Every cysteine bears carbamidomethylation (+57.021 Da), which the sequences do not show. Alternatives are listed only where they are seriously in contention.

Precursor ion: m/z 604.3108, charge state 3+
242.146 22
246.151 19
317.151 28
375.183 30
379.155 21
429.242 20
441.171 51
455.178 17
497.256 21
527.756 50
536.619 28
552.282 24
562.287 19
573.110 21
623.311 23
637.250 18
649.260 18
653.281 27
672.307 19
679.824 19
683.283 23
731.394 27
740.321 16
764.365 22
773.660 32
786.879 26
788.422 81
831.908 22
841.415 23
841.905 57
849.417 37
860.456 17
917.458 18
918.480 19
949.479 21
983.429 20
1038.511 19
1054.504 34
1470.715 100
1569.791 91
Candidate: LQVLDTSHEGWWLAR, probability 0.99
Modifications: none | Molecular formula: C83H123N23O23 | Calculated monoisotopic mass: 1809.9162 Da | Precursor error: -3.1 ppm | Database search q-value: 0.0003 | Neutral mass: 1809.911 Da
Marked peaks: 242.146 [b(2)]; 246.151 [y(2)]; 441.171 [internal-DTSH]; 527.756 [y(8)^2]; 731.394 [y(5)]; 788.422 [y(6)]; 849.417 [y(14)^2]; 917.458 [y(7)]; 1054.504 [y(8)]; 1470.715 [y(12)]; 1569.791 [y(13)]

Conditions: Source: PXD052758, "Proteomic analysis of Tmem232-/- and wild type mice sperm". This one is from Mus musculus. Recorded for this sample: material: sperm from caudal epididymis; time: 8 weeks old; multiplexed genotypes: Tmem232 knockout and wild type. Protein digestion was performed with trypsin. Instrument: timsTOF Pro. Peaks come from MaxQuant's processed lists, in which most multiply charged fragments are given as 1+.